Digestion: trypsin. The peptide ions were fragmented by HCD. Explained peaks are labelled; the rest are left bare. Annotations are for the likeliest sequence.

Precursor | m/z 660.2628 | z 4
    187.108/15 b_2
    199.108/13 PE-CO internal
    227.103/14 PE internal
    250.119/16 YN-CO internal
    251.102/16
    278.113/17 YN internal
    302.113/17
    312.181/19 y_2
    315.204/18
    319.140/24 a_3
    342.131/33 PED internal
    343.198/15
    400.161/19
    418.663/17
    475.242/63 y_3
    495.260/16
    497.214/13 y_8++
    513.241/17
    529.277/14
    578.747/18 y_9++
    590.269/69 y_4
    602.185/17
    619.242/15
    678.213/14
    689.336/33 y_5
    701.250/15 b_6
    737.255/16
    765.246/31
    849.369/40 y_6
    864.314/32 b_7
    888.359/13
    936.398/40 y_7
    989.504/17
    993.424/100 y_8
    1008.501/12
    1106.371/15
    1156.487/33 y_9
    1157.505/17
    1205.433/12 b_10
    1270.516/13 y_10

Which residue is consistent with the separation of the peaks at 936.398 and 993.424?
The residue matching the gap of 57.026 is glycine (G), residue mass 57.021.

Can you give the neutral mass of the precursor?
Mass (neutral) 2637.022 Da, computed as (m/z − 1.00728) × 4.

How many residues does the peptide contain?
Peptide length = 21 residues.

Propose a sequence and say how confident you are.
VSC(cam)GHC(cam)YPEDYNYGSC(cam)VDYHR
ID confidence: 99%